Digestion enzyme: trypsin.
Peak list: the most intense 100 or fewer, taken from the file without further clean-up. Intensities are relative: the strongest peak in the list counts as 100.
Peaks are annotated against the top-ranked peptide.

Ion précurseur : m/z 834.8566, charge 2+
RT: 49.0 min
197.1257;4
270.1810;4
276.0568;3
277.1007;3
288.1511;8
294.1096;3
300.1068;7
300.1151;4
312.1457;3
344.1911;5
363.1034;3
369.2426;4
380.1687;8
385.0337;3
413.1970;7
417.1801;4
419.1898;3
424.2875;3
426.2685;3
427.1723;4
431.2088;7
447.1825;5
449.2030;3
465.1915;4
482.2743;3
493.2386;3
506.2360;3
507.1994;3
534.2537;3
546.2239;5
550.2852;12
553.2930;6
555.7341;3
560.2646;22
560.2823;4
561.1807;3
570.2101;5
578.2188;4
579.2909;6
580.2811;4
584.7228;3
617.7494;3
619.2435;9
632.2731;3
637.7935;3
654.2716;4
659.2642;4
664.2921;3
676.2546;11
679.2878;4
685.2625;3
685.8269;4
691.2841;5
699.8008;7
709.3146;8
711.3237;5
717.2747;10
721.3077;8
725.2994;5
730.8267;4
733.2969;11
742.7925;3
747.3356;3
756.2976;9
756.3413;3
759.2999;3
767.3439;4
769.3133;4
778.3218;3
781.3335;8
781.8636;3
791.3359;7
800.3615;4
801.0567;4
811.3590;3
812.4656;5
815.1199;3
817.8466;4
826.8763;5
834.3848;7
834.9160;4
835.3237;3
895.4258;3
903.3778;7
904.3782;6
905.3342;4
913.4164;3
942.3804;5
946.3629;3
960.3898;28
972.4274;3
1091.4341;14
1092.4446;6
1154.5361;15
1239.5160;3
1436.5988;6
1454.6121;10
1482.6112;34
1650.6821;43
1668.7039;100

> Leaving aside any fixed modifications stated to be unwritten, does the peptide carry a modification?
Yes, it carries carbamidomethylation on C10.

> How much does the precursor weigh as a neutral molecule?
1667.699 Da, where the mass equals 2 times (m/z − 1.00728).

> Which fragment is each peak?
- b2-H2O, 197.1257
- y3, 288.1511
- b4-H2O, 413.1970
- b4, 431.2088
- y10++, 546.2239
- b5-H2O, 560.2646
- y6, 619.2435
- b12++, 691.2841
- b6, 709.3146
- b13-NH3++, 733.2969
- y7, 756.2976
- y14-H2O++, 769.3133
- y14++, 778.3218
- b14-H2O++, 781.3335
- y8, 903.3778
- y8 isotope, 904.3782
- b8, 913.4164
- y9-H2O, 942.3804
- y9, 960.3898
- y10, 1091.4341
- y10 isotope, 1092.4446
- y13-H2O, 1436.5988
- a13, 1454.6121
- b13, 1482.6112
- precursor, 1668.7039

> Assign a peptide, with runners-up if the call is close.
#1 LTDTFMGFHC(+57.02)GNTPA - 0.99